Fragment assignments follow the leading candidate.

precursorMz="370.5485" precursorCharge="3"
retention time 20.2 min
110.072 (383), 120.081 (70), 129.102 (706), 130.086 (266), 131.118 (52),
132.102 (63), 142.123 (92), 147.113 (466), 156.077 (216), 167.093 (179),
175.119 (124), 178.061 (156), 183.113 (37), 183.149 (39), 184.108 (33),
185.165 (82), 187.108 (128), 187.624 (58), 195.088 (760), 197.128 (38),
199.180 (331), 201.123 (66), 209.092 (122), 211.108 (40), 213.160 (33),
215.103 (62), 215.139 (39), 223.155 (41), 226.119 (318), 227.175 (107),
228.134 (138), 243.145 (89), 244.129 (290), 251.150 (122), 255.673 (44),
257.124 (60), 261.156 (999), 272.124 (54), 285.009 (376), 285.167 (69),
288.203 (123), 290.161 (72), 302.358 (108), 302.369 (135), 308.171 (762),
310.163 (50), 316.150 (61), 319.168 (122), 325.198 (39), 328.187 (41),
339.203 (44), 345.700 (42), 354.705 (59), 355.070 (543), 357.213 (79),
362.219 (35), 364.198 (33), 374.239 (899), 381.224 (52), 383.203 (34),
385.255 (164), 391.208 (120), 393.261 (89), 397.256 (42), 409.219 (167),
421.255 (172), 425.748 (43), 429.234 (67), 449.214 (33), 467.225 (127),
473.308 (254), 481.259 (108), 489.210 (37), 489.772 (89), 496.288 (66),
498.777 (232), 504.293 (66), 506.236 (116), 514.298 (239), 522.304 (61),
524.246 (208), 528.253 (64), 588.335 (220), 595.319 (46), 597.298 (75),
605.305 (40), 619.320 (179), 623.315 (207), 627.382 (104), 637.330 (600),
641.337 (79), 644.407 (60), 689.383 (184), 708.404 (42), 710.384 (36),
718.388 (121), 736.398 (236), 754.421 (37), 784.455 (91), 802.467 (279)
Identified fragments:
147.113	y1 +K
261.156	y2 +N
374.239	y3 +I
187.624	y3^2
473.308	y4 +V
588.335	y5 +D
689.383	y6 +T
802.467	y7 +L
498.777	y9^2 +GH
308.171	b3 +LGH
421.255	b4 +L
522.304	b5 +T
637.330	b6 +D
319.168	b6^2
736.398	b7 +V
129.102	y1-H2O
130.086	y1-NH3
243.145	y2-H2O
244.129	y2-NH3
357.213	y3-NH3
784.455	y7-H2O
489.772	y9-H2O^2
290.161	b3-H2O
504.293	b5-H2O
619.320	b6-H2O
310.163	b6-H2O^2
718.388	b7-H2O
393.261	a4
708.404	a7
167.093	int GH-CO
185.165	int VI-CO
187.108	int DV-CO
195.088	int GH
197.128	int LT-H2O
213.160	int VI
215.103	int DV
215.139	int LT
223.155	int HL-CO
228.134	int IN
251.150	int HL
316.150	int TDV
328.187	int DVI
409.219	int GHLT
429.234	int LTDV
467.225	int HLTD
110.072	Imm-H
Top hit: LGHLTDVINK
Match confidence: 0.99
Could also be: none in contention
Mass error: -0.3 ppm
Explained intensity: 64%
Cleavages seen: 8 of 9
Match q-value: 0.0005
Order not shown by the fragments: G2-H3

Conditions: The sample was taken from Legionella pneumophila. The protease used was trypsin. The measurements used Q Exactive as the mass spectrometer and HCD for fragmentation.